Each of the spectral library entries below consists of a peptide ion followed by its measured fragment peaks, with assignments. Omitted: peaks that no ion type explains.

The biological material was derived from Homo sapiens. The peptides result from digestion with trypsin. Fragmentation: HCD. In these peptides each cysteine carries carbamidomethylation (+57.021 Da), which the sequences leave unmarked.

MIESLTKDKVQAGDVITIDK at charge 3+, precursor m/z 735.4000
mz=104.053 abundance=18 ann=M immonium
mz=129.102 abundance=26 ann=y(1)-H2O+
mz=130.086 abundance=9 ann=y(1)-NH3+
mz=147.113 abundance=19 ann=y(1)+
mz=215.138 abundance=5 ann=int. LT
mz=217.137 abundance=100 ann=a(2)+
mz=243.132 abundance=6 ann=int. IE
mz=244.129 abundance=5 ann=y(2)-H2O+
mz=245.132 abundance=29 ann=b(2)+
mz=262.140 abundance=20 ann=y(2)+
mz=284.160 abundance=6 ann=int. SLT-H2O
mz=302.171 abundance=5 ann=int. SLT
mz=374.173 abundance=8 ann=b(3)+
mz=375.222 abundance=8 ann=y(3)+
mz=443.192 abundance=5 ann=b(4)-H2O+
mz=461.206 abundance=5 ann=b(4)+
mz=476.272 abundance=15 ann=y(4)+
mz=589.357 abundance=6 ann=y(5)+
mz=654.024 abundance=5 ann=y(18)+++
mz=688.425 abundance=6 ann=y(6)+
mz=765.426 abundance=5 ann=y(14)++
mz=815.952 abundance=12 ann=y(15)++
mz=860.474 abundance=13 ann=y(8)+
mz=916.009 abundance=13 ann=y(17)++
mz=931.508 abundance=15 ann=y(9)+
mz=972.027 abundance=9 ann=b(18)++
mz=980.533 abundance=21 ann=y(18)++
mz=1042.543 abundance=6 ann=y(10)-NH3+
mz=1059.571 abundance=8 ann=y(10)+
mz=1158.631 abundance=6 ann=y(11)+
Match confidence: 0.99